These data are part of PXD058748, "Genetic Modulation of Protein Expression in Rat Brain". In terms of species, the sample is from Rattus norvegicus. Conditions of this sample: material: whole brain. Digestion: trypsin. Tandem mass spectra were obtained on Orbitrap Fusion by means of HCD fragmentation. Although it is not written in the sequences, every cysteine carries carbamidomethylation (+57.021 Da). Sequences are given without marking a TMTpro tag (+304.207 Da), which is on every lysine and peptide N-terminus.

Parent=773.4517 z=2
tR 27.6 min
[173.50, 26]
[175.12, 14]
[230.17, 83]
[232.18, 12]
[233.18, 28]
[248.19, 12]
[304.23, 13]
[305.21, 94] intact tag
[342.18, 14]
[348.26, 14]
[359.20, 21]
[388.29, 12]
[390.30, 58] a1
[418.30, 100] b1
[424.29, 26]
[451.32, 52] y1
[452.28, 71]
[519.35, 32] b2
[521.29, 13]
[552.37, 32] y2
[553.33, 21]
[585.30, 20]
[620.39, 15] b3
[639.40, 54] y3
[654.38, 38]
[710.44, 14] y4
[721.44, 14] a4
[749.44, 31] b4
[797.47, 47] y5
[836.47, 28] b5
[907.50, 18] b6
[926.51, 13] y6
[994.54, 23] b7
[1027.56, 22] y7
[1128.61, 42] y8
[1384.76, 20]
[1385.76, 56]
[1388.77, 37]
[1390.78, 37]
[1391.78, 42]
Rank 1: ITTESASTK
Reliability: very high, 99%
Modified residues: only the fixed ones; Molecular formula: C54[13C]14H118N12[15N]4O23; Calculated mass: 1544.8907 Da; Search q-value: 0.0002